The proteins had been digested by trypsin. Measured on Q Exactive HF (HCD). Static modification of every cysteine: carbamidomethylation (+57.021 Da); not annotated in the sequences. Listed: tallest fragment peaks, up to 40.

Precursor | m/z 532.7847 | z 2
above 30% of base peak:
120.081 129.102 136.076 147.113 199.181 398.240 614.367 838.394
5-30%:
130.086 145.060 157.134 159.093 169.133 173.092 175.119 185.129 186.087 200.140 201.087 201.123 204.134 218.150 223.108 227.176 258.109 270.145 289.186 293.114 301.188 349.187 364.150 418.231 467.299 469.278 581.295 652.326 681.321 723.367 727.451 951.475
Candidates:
* ILDAAYEAAK (99%)
Calculated monoisotopic mass: 1063.5550 Da
Backbone bonds with an ion: 9 of 9
Observed mass: 1063.555 Da
Residues the ladder does not order: none
Fragment ions: y_1-H2O = 129.102 | y_1-NH3 = 130.086 | imm. Y = 136.076 | y_1 = 147.113 | EA-CO internal = 173.092 | a_2 = 199.181 | y_2-H2O = 200.140 | EA internal = 201.087 | y_2-NH3 = 201.123 | y_2 = 218.150 | b_2 = 227.176 | DAA internal = 258.109 | y_3 = 289.186 | YE internal = 293.114 | AYE internal = 364.150 | y_4 = 418.231 | y_5 = 581.295 | y_6 = 652.326 | y_7 = 723.367 | y_8 = 838.394 | y_9 = 951.475
Likely co-fragmented peptide: KPVAAFISGQQAPPGK, 3+, precursor 532.64. Ions: y_2 = 204.134 | y_3 = 301.188 | y_4 = 398.240 | b_5 = 467.299 | y_5 = 469.278 | b_6 = 614.367 | b_7 = 727.451